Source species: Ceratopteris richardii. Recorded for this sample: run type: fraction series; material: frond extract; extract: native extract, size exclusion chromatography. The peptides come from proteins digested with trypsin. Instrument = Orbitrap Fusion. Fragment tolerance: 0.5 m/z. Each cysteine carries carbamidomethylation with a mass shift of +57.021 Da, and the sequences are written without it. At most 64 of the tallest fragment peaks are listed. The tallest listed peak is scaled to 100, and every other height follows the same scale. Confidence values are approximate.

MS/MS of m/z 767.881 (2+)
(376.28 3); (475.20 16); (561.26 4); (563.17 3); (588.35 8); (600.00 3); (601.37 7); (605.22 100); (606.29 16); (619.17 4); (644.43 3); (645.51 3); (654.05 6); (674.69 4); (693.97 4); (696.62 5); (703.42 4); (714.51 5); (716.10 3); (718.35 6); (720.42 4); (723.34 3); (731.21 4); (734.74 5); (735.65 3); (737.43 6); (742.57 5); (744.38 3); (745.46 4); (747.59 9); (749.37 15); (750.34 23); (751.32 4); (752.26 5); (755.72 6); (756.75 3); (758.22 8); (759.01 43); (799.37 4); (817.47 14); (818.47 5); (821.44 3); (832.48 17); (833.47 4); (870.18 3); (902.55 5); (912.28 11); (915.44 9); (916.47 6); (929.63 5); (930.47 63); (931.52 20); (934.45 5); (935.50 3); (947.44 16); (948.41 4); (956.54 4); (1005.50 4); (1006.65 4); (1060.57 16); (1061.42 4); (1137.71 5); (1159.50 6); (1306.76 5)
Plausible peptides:
* DIFVLDGGLPDW[Dioxidation]R - fairly confident
Elemental formula: C70H103N17O22; Monoisotopic mass: 1533.7464 Da; Matched intensity: 62%; Bond coverage: 7 of 12; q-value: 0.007; Source protein: Sulfurtransferase (KP509_14G038900, A0A8T2T8R1); Residues: 211-223; Measured neutral mass: 1533.747 Da; Stretches of unproven order: D1-I2, P10-R13
Peaks accounted for:
- b3, 376.28
- b4, 475.20
- b5, 588.35
- y4, 605.22
- y4+i, 606.29
- b6, 703.42
- y5, 718.35
- prec-H2O^2, 759.01
- b8-H2O, 799.37
- b8, 817.47
- b8+i, 818.47
- y7, 832.48
- y7+i, 833.47
- a9, 902.55
- b9, 930.47
- b9+i, 931.52
- y8, 947.44
- y8+i, 948.41
- y9, 1060.57
- y9+i, 1061.42
- y10, 1159.50
- y11, 1306.76